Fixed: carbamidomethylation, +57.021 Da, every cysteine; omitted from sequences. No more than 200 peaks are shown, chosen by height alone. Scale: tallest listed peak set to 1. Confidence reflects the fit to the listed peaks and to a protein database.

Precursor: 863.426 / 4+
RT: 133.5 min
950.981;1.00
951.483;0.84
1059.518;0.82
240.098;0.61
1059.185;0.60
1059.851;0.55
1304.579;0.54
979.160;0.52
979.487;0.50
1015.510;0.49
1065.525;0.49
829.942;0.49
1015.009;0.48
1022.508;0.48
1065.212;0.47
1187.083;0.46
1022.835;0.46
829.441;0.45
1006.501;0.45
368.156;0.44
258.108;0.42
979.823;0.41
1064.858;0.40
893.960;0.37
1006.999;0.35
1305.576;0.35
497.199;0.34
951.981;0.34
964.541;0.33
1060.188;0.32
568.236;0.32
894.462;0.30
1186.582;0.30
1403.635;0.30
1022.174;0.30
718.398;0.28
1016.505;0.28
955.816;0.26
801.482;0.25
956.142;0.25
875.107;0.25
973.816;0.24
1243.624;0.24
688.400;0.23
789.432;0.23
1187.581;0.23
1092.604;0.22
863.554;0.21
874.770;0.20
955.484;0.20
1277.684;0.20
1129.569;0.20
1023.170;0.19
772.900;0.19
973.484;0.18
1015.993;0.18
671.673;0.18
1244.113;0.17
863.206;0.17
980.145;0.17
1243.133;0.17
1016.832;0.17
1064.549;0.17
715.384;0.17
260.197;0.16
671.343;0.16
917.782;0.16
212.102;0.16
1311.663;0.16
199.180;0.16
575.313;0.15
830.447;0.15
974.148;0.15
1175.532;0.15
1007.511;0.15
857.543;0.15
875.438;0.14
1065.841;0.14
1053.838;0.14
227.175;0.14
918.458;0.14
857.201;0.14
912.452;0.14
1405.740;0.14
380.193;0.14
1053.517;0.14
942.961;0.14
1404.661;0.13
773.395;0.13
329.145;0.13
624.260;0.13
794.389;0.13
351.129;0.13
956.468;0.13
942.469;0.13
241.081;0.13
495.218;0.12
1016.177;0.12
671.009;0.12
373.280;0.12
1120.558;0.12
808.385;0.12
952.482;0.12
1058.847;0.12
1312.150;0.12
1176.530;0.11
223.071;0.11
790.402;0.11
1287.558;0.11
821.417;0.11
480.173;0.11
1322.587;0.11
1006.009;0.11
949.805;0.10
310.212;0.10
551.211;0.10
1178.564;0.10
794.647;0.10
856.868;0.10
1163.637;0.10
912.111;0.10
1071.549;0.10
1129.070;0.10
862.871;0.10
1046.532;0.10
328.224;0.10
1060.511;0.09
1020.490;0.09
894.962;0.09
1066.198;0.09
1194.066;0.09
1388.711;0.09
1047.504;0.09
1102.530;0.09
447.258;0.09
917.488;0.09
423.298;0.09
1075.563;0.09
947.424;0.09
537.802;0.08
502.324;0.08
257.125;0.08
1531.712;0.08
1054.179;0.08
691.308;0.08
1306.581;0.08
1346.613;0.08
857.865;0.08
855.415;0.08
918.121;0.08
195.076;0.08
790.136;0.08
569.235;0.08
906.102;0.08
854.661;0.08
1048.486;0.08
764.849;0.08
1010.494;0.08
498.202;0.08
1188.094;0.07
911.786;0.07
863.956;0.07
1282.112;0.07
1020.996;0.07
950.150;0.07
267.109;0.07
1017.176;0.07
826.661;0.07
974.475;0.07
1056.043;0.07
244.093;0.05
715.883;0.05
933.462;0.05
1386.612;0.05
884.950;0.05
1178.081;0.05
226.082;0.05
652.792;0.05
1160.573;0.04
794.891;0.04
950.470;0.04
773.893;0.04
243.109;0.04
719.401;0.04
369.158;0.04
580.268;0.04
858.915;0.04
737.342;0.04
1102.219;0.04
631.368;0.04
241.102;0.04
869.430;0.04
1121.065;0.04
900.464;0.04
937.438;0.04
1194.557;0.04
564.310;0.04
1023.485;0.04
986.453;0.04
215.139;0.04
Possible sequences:
1. EQQEAIEHIDEVQNEIDRLNEQASEEILK as its M+1 isotope (90%)
Modifications: none
Elemental formula: C144H233N41O57
Monoisotopic mass: 3448.6594 Da
Matched intensity: 59%
From protein: Protein SET (SET, Q01105)
Location: 40-68
Organism: Homo sapiens
Measured neutral mass: 3449.675 Da (M+1 peak)
Residues the ladder does not order: E1-Q2, R18-L19, L28-K29
Labelled peaks:
ion	m/z
internal IL-CO	199.180
internal NE-H2O	226.082
internal IL	227.175
b2-H2O+	240.098
b2-NH3+	241.081
b2-H2O+ M+1	241.102
internal QN	243.109
internal NE	244.093
internal QQ	257.125
b2+	258.108
y2+	260.197
internal EH	267.109
internal QEA	329.145
b3-H2O+	368.156
b3-H2O+ M+1	369.158
y3+	373.280
internal IEH	380.193
internal EHID	495.218
b4-H2O+	497.199
b4-H2O+ M+1	498.202
y4+	502.324
b5-H2O+	568.236
b5-H2O+ M+1	569.235
y5+	631.368
b11-H2O++	652.792
y12++	715.384
y12++ M+1	715.883
y6+	718.398
y6+ M+1	719.401
y13++	772.900
y13++ M+1	773.395
y13++ M+2	773.893
y7+	789.432
y14++	829.441
y14++ M+1	829.942
y14++ M+2	830.447
prec-NH3++++	858.915
y22+++	874.770
y22+++ M+1	875.107
y22+++ M+2	875.438
y15-H2O++	884.950
y15++	893.960
y15++ M+1	894.462
y15++ M+2	894.962
y8-NH3+	900.464
y8+	917.488
y23+++	917.782
y23+++ M+1	918.121
y23+++ M+2	918.458
y16-NH3++	942.469
b8-H2O+	947.424
y16++	950.981
y16++ M+1	951.483
y16++ M+2	951.981
y16++ M+3	952.482
y24+++	955.484
y24+++ M+1	955.816
y24+++ M+2	956.142
y24+++ M+3	956.468
y25+++	979.160
y25+++ M+1	979.487
y25+++ M+2	979.823
y17-H2O++	1006.009
y17-NH3++	1006.501
y17-NH3++ M+1	1006.999
y17++	1015.009
y17++ M+1	1015.510
y26+++	1022.174
y26+++ M+1	1022.508
y26+++ M+2	1022.835
y26+++ M+3	1023.170
y9+	1046.532
y18-NH3++	1056.043
y18++	1064.549
y27+++	1064.858
y19-NH3++	1120.558
y19-NH3++ M+1	1121.065
y19++	1129.070
y19++ M+1	1129.569
y10+	1160.573
b10-H2O+	1175.532
b10-H2O+ M+1	1176.530
y20-NH3++	1178.081
y20++	1186.582
y20++ M+1	1187.083
y20++ M+2	1187.581
b20-NH3++	1194.066
y21++	1243.133
y21++ M+1	1243.624
b11-H2O+	1304.579
b11-H2O+ M+1	1305.576
b11-H2O+ M+2	1306.581
y22++	1311.663
b11+	1322.587
b12-H2O+	1403.635
b13-H2O+	1531.712

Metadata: The sample analysed here came from Homo sapiens. Sample details: material: cell lysate tryptic digest; method: 1D RP UHPLC-MS/MS, 180 min gradient. The digestion used trypsin. Precursors were fragmented using HCD.